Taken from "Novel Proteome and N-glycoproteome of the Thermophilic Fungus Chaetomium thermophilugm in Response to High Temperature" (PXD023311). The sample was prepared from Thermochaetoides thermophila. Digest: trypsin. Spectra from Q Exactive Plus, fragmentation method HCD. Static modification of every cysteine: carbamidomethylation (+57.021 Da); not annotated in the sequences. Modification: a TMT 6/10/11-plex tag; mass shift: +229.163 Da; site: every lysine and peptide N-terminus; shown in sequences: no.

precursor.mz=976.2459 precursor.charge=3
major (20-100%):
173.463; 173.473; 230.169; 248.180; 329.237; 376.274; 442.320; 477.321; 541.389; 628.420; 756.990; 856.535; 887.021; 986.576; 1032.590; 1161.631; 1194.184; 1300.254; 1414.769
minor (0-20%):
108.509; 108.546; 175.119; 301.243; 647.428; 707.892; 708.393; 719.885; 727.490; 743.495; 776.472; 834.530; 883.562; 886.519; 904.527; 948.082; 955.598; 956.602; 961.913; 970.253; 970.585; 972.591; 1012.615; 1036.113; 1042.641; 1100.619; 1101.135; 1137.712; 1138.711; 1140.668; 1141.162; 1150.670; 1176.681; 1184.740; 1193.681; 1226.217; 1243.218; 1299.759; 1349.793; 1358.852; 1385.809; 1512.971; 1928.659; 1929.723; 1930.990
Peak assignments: 376.274 [y1], 477.321 [y2], 647.428 [y4], 776.472 [y5], 904.527 [y6], 1032.590 [y8], 1161.631 [y9], 1414.769 [y12], 707.892 [y12(2+)], 886.519 [y13(2+)], 986.576 [y15(2+)], 1036.113 [y16(2+)], 1100.619 [y17(2+)], 1193.681 [y19(2+)], 1243.218 [y20(2+)], 1299.759 [y21(2+)], 329.237 [b1], 442.320 [b2], 541.389 [b3], 628.420 [b4], 727.490 [b5], 856.535 [b6], 955.598 [b7], 1042.641 [b8], 1512.971 [b10], 756.990 [b10(2+)], 883.562 [b13(2+)], 948.082 [b14(2+)], 1140.668 [b18(2+)], 1141.162 [y18-H2O(2+)], 1137.712 [b9-H2O], 301.243 [a1], 970.253 [prec-H2O(3+)], 970.585 [prec-NH3(3+)], 230.169 [cleaved tag], 708.393 [y12(2+) iso1], 887.021 [y13(2+) iso1], 956.602 [b7 iso1], 1138.711 [b9-H2O iso1], 1194.184 [y19(2+) iso1], 1300.254 [y21(2+) iso1]
Best candidate: VLVSVEVSLKPGVEGAQEAVTK
Confidence: confident
Lower-ranked matches: none close
Modifications: only the fixed ones | Calculated monoisotopic mass: 2925.7359 Da | Mass error: -6.8 ppm | Measured neutral mass: 2925.716 Da | Residues whose order the peaks leave open: P11-V13, G15-A16, A19-V20